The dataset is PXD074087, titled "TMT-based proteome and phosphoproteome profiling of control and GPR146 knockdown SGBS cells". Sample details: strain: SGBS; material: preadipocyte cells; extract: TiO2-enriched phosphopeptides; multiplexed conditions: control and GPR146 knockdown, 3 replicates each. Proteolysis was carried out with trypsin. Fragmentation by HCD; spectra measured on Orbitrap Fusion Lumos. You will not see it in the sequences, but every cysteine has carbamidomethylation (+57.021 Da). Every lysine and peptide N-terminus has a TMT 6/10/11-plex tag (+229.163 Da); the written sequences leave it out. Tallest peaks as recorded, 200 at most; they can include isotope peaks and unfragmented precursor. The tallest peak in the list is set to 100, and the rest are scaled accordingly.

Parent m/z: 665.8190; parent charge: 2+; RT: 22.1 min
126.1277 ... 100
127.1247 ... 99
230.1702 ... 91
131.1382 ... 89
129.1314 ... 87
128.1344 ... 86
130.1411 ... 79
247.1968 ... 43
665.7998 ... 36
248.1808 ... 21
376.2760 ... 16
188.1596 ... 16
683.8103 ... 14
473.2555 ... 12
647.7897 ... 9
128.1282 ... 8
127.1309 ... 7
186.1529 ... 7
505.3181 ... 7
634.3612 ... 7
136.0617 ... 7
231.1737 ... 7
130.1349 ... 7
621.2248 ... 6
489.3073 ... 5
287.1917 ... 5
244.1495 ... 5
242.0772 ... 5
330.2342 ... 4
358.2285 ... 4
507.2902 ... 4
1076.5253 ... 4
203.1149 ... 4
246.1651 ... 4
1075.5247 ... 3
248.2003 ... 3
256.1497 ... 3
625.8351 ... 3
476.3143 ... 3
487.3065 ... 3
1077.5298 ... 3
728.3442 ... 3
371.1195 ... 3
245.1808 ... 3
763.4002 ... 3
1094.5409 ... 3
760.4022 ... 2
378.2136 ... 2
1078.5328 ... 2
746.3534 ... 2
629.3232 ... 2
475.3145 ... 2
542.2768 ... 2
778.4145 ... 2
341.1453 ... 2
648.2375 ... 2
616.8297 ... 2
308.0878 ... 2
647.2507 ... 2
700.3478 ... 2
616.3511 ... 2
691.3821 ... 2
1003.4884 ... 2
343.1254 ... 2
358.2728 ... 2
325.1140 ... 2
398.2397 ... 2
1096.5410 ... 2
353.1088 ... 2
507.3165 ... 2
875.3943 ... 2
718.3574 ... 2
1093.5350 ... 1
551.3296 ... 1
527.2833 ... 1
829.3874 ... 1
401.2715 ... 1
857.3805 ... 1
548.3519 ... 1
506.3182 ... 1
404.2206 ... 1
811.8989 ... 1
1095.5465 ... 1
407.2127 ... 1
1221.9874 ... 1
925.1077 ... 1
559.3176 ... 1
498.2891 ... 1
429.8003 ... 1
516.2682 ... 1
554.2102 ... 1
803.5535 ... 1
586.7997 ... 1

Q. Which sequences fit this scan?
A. GADS(ph)GEEK
Match confidence: 99%

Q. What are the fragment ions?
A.
reporter ion 126.1277
reporter ion 127.1247
reporter ion 127.1309
reporter ion 128.1282
reporter ion 128.1344
reporter ion 129.1314
reporter ion 130.1349
reporter ion 130.1411
reporter ion 131.1382
tag ion 230.1702
tag ion 13C 231.1737
b(1) 287.1917
a(2) 330.2342
b(2) 358.2285
y(1) 376.2760
b(3) 473.2555
y(2)-18 487.3065
y(2) 505.3181
y(2) 13C 506.3182
b(4)-98 542.2768
y(3)-18 616.3511
prec-98^2 616.8297
y(3) 634.3612
y(4) 691.3821
b(6)-98 728.3442
y(5)-98 760.4022
b(7)-98 857.3805

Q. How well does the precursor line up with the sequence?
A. Theory gives m/z 665.8182; the error is then +1.1 ppm.